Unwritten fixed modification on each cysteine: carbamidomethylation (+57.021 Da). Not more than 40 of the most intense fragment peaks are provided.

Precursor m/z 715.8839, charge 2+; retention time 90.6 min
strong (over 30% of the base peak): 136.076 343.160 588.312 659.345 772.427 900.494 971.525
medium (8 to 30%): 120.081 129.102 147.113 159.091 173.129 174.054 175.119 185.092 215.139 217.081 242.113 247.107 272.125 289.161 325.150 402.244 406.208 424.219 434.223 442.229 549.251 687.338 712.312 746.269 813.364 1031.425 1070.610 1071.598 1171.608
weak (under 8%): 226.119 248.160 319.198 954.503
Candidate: ASTTVAQLAGELNR (prob. 99%)
Calculated mass: 1429.7525 Da
Backbone bonds with an ion: 9 of 13
Matched peaks: y1 = 175.119, y2 = 289.161, y3 = 402.244, y5 = 588.312, y9 = 971.525, y10 = 1070.610, b7 = 659.345, b8 = 772.427, b10 = 900.494, y9-NH3 = 954.503, b3-H2O = 242.113, b4-H2O = 343.160, b5-H2O = 442.229

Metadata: The proteins were cleaved with trypsin. Acquisition: HCD on Q Exactive HF.